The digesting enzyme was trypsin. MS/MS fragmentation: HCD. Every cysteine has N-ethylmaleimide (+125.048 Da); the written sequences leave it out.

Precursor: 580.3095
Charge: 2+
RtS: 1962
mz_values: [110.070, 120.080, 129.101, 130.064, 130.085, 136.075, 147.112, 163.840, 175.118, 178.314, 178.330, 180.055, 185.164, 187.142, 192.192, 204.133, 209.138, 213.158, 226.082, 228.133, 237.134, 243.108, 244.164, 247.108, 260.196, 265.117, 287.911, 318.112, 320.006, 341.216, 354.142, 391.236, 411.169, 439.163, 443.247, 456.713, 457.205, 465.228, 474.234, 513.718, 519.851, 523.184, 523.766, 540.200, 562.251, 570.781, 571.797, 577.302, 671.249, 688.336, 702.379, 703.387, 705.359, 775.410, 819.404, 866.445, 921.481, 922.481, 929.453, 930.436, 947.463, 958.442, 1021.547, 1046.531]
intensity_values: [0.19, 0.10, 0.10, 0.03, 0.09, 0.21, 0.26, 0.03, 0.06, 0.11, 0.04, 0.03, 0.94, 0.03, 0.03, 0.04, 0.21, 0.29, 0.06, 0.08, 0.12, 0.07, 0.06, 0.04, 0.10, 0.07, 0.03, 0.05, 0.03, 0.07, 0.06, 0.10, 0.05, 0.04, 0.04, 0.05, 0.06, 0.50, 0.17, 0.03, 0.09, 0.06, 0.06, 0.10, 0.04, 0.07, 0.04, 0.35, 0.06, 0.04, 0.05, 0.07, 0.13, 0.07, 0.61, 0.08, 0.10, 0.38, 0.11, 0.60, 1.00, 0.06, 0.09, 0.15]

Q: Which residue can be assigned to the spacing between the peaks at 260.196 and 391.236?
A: gap=131.040; residue=methionine (M); residue mass=131.040

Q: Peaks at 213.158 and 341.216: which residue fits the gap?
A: The residue mass of glutamine (Q) is 128.059, which matches the gap of 128.058.

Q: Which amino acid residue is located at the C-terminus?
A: Lysine, written K.

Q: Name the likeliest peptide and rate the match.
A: LVQNQGEMLK
Estimated confidence: very high
Could also be: -

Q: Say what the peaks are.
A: 147.112 is y1 | 260.196 is y2 | 391.236 is y3 | 577.302 is y5 | 705.359 is y6 | 819.404 is y7 | 947.463 is y8 | 474.234 is y8^2 | 1046.531 is y9 | 523.766 is y9^2 | 213.158 is b2 | 341.216 is b3 | 129.101 is y1-H2O | 130.085 is y1-NH3 | 688.336 is y6-NH3 | 929.453 is y8-H2O | 930.436 is y8-NH3 | 465.228 is y8-H2O^2 | 185.164 is a2 | 571.797 is precursor-NH3^2 | 228.133 is int VQ | 243.108 is int QN | 318.112 is int GEM

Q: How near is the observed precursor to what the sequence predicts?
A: The mass error is -1.9 ppm, as the calculated m/z is 580.3106.

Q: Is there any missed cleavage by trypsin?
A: Missed cleavages: none.

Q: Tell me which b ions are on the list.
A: b2 and b3.